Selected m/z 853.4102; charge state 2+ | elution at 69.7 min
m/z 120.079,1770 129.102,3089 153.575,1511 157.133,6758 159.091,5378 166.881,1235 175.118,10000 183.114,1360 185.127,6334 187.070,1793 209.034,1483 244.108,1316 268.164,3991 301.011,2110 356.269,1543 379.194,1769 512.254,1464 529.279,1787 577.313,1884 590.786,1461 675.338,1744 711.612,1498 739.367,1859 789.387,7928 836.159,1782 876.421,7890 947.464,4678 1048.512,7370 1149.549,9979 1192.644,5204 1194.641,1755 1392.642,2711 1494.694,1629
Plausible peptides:
1) ALEGWTTASPMTAVDR (confidence 99%)
Formula: C73H116N20O25S
Precursor mass error: -4.8 ppm
Bonds covered: 8 of 15
Protein match: D-xylulose 5-phosphate/D-fructose 6-phosphate phosphoketolase (NITMOv2_3892, A0A0K2GHE8)
Residues: 433-448
Organism: Nitrospira moscoviensis
Observed mass: 1704.806 Da
Stretches of unproven order: A1-L2, G4-W5, P10-D15
Annotation:
- y1, 175.118
- y7, 789.387
- y8, 876.421
- y9, 947.464
- y10, 1048.512
- y11, 1149.549
- y13, 1392.642
- b2, 185.127
- a2, 157.133
- int. EG, 187.070
- int. GW, 244.108
- imm W, 159.091

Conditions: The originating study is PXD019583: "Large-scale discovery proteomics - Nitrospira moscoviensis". Sample from Nitrospira moscoviensis. Sample details: run type: fraction series; strain: M-1; genome: NZ_CP011801.1; material: cells; medium: NOB mineral salts medium with nitrite; setting: membrane bioreactor, steady state; extract: soluble protein fraction, high pH reversed-phase fractionated; fraction: high pH fraction 6. Enzyme: trypsin. Measurements were performed with Q Exactive as the instrument.